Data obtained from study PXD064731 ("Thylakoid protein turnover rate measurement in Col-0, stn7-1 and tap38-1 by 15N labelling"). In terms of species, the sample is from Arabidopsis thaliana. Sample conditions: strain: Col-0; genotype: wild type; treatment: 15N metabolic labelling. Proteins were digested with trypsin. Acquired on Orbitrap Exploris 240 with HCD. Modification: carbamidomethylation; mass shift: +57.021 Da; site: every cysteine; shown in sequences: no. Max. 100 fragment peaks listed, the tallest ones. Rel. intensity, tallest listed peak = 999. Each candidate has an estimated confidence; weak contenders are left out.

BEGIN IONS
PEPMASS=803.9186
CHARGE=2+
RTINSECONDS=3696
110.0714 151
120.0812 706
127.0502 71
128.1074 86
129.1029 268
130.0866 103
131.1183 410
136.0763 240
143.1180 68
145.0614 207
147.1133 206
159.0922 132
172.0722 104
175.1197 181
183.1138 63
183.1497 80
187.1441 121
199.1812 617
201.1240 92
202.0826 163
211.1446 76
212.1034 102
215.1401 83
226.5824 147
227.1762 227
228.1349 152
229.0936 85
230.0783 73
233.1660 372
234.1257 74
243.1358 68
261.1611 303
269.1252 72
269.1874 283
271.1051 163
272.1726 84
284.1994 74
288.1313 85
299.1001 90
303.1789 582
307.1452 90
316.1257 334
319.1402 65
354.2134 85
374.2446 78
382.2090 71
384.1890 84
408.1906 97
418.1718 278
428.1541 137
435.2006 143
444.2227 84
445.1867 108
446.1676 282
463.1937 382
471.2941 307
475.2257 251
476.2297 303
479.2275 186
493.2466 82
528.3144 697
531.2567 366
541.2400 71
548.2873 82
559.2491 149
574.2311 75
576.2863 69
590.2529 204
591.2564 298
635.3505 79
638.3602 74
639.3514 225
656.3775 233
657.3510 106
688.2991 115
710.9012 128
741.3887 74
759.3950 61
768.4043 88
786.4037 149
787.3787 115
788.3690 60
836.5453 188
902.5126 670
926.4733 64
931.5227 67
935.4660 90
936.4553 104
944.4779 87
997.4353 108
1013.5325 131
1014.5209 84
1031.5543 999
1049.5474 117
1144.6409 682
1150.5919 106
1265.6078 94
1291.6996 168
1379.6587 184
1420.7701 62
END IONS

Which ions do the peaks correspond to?
120.0812 is immonium F | 127.0502 is b_2-H2O | 129.1029 is y_1-H2O | 130.0866 is y_1-NH3 | 145.0614 is b_2 | 147.1133 is y_1 | 172.0722 is int GN | 202.0826 is b_3 | 212.1034 is int PN | 215.1401 is int LE-CO | 228.1349 is int NL | 229.0936 is int GGN | 233.1660 is int FL-CO | 243.1358 is int LE | 261.1611 is int FL | 269.1252 is int GPN | 288.1313 is a_4 | 299.1001 is b_4-NH3 | 316.1257 is b_4 | 319.1402 is int GNF | 374.2446 is y_3 | 382.2090 is int GPNL | 435.2006 is a_5 | 445.1867 is b_5-H2O | 446.1676 is b_5-NH3 | 463.1937 is b_5 | 471.2941 is y_4 | 528.3144 is y_5 | 559.2491 is b_6-NH3 | 639.3514 is y_6-NH3 | 656.3775 is y_6 | 688.2991 is b_7-NH3 | 902.5126 is y_8 | 1014.5209 is y_9-NH3 | 1031.5543 is y_9 | 1144.6409 is y_10 | 1291.6996 is y_11

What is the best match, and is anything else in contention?
SGGNFLEVFQGPNLK [0.99]

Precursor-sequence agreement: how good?
+4.7 ppm, based on a calculated m/z of 803.9148.

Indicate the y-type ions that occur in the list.
y1, y3, y4, y5, y6, y8, y9, y10 and y11.

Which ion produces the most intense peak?
The ion at m/z 1031.5543 is y_9, corresponding to the last 9 residues (EVFQGPNLK), charge 1+.

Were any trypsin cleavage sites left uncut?
No, none.